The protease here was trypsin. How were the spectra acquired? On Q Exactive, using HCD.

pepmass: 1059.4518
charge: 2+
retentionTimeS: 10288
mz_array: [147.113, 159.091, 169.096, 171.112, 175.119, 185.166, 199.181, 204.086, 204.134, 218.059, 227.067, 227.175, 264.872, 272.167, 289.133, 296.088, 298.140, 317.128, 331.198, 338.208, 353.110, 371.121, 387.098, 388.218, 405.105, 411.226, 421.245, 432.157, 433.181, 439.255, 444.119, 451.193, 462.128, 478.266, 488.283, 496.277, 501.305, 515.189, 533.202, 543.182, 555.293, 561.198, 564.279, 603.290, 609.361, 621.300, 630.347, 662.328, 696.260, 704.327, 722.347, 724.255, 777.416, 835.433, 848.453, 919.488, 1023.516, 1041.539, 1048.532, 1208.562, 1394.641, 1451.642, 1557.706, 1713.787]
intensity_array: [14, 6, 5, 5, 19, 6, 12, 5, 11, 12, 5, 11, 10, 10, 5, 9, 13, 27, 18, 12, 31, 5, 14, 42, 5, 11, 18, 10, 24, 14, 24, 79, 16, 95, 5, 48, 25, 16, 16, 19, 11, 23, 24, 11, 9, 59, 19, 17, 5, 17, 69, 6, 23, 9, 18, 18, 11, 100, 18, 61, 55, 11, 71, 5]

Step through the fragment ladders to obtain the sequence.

The precursor has m/z 1059.4518 and charge 2+, which gives a neutral mass of 2116.889 Da.

y ladder (C-terminus first), start = water + proton (19.018):
y1 147.113: +128.095 = K
y3 331.198: +184.085 = possibly P + S (order not shown)
y4 388.218: +57.020 = G
y5 501.305: +113.087 = L/I
y6 630.347: +129.042 = E
y7 777.416: +147.069 = F
y8 848.453: +71.037 = A
y9 919.488: +71.035 = A
y10 1048.532: +129.044 = E
y11 1208.562: +160.030 = C(+57.02)
y12 1394.641: +186.079 = W
y13 1557.706: +163.065 = Y
y15 1713.787: +156.081 = possibly G + V (order not shown)
Final y -> MH+: 404.11 = an unread stretch

b ladder from the N-terminus, baseline proton = 1.007:
b 405.105: +404.098 = an unread stretch
b 462.128: +57.023 = G
b 561.198: +99.070 = V
b 724.255: +163.057 = Y

Reading, N- to C-terminus: [404.098]GVYWC[+57.0215]EAAFELG[184.085]K (unresolved stretches are given as masses). Any L could be I.

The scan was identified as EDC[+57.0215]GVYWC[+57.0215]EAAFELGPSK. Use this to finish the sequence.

EDC[+57.0215] accounts for the 404.098 gap (calc. 404.100).
PS accounts for the 184.085 gap (calc. 184.085).
Peptide mass: 2116.887 Da (calculated).

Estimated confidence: secure, 99%
Identified fragments: 147.11 = y1; 159.09 = imm W; 227.07 = b2-H2O; 317.13 = int(C[+57.0215]GV); 331.20 = y3; 387.10 = b3-H2O; 388.22 = y4; 405.11 = b3; 432.16 = int(DC[+57.0215]GV); 444.12 = b4-H2O; 462.13 = b4; 501.31 = y5; 533.20 = a5; 543.18 = b5-H2O; 561.20 = b5; 630.35 = y6; 724.26 = b6; 777.42 = y7; 848.45 = y8; 919.49 = y9; 1048.53 = y10; 1208.56 = y11; 1394.64 = y12; 1557.71 = y13; 1713.79 = y15